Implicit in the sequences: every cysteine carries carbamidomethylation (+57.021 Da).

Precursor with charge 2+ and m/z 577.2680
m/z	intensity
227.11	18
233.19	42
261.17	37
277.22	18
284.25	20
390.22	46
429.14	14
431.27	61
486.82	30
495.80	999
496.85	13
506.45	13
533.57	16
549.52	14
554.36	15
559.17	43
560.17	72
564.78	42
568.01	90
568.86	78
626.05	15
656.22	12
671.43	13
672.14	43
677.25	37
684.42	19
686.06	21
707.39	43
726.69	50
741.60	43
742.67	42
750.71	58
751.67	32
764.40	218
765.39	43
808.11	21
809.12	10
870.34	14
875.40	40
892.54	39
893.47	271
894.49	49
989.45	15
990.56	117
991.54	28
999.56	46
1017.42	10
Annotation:
- 284.25: y2
- 431.27: y3
- 560.17: y4
- 707.39: y5
- 764.40: y6
- 893.47: y7
- 990.56: y8
- 495.80: y8++
- 261.17: b2
- 390.22: b3
- 999.56: b8
- 875.40: y7-H2O
- 233.19: a2
- 568.01: precursor-H2O++
- 765.39: y6 13C
- 894.49: y7 13C
- 991.54: y8 13C
ID: YPEGFEFEK(+8)
Conf.: 99%
Modified residues: a heavy SILAC label on K9; Formula: C49[13C]6H72N8[15N]2O17; Theoretical neutral mass: 1152.5219 Da; Precursor mass error: -0.4 ppm; Explained intensity: 73%; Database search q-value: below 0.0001; Protein: Putative dipeptidase SAV1751 (SAV1751, Q7A2R1); Position in protein: 351-359; Species: Staphylococcus aureus

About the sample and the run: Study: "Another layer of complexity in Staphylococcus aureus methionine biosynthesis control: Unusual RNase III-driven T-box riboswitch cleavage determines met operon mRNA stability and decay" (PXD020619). The sample was obtained from Staphylococcus aureus subsp. aureus str. Newman. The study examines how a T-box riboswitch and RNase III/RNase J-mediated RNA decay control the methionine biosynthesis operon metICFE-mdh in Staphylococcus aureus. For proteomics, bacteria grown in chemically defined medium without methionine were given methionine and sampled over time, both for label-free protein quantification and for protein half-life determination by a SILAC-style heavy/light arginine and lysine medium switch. Experimental condition: strain: Newman; material: cells; medium: chemically defined medium without methionine; treatment: methionine addition after methionine deprivation; dose: 10 mM methionine. Proteins were digested with trypsin. Fragment tolerance: 0.5 m/z.